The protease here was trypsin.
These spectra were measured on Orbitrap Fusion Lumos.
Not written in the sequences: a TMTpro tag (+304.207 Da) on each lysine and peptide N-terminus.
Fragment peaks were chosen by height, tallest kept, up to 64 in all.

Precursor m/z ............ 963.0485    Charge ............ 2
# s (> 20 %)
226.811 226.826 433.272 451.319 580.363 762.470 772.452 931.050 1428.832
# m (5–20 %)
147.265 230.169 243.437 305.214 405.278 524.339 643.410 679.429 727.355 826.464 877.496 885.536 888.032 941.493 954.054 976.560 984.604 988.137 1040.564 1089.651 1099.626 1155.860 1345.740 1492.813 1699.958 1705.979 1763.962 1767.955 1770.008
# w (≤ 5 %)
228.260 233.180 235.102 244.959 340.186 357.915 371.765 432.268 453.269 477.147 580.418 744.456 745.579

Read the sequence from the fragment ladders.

Precursor: m/z 963.0485; charge: 2+; neutral mass: 1924.082 Da.

Here is the y series, read from the C-terminus and starting from water plus a proton (19.018):
y1 451.319: +432.301 = K(+304.21)
y2 580.363: +129.044 = E
y3 679.429: +99.066 = V
y4 826.464: +147.035 = M(+15.99)
y5 941.493: +115.029 = D
y6 1040.564: +99.071 = V
y? 1492.813: +452.249 = an unread stretch
Beyond the last y ion, up to the whole peptide (MH+): 432.28 = Q with the terminal +304.21

b-ion ladder, read starting at the N-terminus, from a single proton (1.007):
b1 433.272: +432.265 = Q with the terminal +304.21
b3 643.410: +210.138 = a mass that would fit L/I + P
b4 772.452: +129.042 = E
b5 885.536: +113.084 = L/I
b6 984.604: +99.068 = V
b7 1099.626: +115.022 = D
b9 1345.740: +246.114 = a mass that would fit M(+15.99) + V
Delta mass, final b ion to full peptide (MH+ minus water): 561.34 = a mass that would fit E + K(+304.21)

Sequence with mass gaps: Q[210.138 Da]ELVDM[+15.9949]VEK. L stands for leucine or isoleucine, which have the same mass.

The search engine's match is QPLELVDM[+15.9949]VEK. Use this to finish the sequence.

The gap of 210.138 is PL, calculated 210.137.
Peptide mass: 1924.084 Da (calculated).

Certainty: very high
Fragment annotation:
  305.214 intact tag
  340.186 PLE internal
  405.278 a1
  433.272 b1
  451.319 y1
  453.269 PLEL internal
  580.363 y2
  643.410 b3
  679.429 y3
  744.456 a4
  762.470 y4-CH4SO
  772.452 b4
  826.464 y4
  877.496 y5-CH4SO
  885.536 b5
  931.050 precursor-CH4SO²⁺
  941.493 y5
  976.560 y6-CH4SO
  984.604 b6
  1040.564 y6
  1089.651 y7-CH4SO
  1099.626 b7
  1345.740 b9
  1428.832 y10-CH4SO
  1492.813 y10